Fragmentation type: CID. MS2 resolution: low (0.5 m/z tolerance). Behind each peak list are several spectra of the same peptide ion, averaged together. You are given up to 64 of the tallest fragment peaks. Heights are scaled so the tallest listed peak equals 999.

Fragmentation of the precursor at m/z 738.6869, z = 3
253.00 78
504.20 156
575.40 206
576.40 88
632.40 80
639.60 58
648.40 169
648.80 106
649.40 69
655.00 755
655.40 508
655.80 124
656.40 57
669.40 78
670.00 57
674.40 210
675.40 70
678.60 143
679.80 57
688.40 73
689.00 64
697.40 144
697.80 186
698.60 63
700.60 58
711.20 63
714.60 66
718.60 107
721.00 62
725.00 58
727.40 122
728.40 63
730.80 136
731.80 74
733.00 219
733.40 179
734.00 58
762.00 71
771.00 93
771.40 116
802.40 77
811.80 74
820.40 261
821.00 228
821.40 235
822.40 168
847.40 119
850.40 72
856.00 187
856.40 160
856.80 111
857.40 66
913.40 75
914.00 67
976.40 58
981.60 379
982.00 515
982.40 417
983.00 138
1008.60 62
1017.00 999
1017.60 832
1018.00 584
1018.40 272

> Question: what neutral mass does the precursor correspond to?
2213.039 Da, from (m/z − 1.00728) × 3.

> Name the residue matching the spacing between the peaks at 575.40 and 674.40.
Difference 99.00, in line with valine (V) (residue mass 99.07).

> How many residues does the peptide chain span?
22 residues.

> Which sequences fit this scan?
* YVSSGDKGAAAGESLFVANHAY: almost certain, 99%

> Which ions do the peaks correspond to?
* 504.20 = y4
* 575.40 = y5
* 576.40 = y5 13C
* 655.00 = b20³⁺
* 674.40 = y6
* 678.60 = b21³⁺ or y21-H2O³⁺
* 697.80 = b15²⁺
* 733.00 = p-H2O³⁺
* 771.00 = b16²⁺
* 820.40 = b17²⁺
* 856.00 = b18²⁺
* 976.40 = y20²⁺
* 981.60 = b20²⁺
* 1017.00 = b21²⁺